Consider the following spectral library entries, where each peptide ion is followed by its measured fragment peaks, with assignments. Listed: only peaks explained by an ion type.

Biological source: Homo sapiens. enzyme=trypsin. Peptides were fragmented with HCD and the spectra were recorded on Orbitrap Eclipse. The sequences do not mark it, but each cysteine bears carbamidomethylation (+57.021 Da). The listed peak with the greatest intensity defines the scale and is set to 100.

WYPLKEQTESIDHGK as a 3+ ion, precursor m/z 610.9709
(129.102, 41) y1-H2O
(136.075, 100) imm(Y)
(159.091, 21) imm(W)
(201.124, 14) SI internal
(322.154, 63) a2
(341.191, 19) y3
(350.148, 11) b2
(494.593, 9) y13(3+)
(627.805, 9) y11-NH3(2+)
(636.315, 27) y11(2+)
(656.337, 14) y6
(692.857, 14) y12(2+)
(732.877, 17) y13-NH3(2+)
(741.381, 73) y13(2+)
(822.908, 9) y14(2+)
(886.431, 14) y8
(1143.524, 21) y10
Match confidence: confident

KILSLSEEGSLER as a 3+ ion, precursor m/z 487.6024
(175.118, 77) y1
(258.143, 21) GSL internal
(417.246, 21) y3
(504.274, 27) y4
(555.385, 32) b5
(561.298, 100) y5
(672.336, 32) y6-H2O
(690.338, 54) y6
Match confidence: confident

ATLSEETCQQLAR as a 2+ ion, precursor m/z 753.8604
(155.081, 10) b2-H2O
(173.092, 20) b2
(175.119, 23) y1
(201.123, 10) LS internal
(217.081, 11) SE internal
(242.149, 53) QL internal
(246.156, 19) y2
(268.166, 30) b3-H2O
(355.197, 11) b4-H2O
(359.242, 11) y3
(487.297, 13) y4
(615.357, 19) y5
(775.383, 30) y6
(874.364, 12) b8-H2O
(876.434, 65) y7
(1005.478, 71) y8
(1116.505, 9) y9-H2O
(1134.522, 48) y9
(1203.541, 10) y10-H2O
(1221.551, 100) y10
(1334.643, 17) y11
Match confidence: confident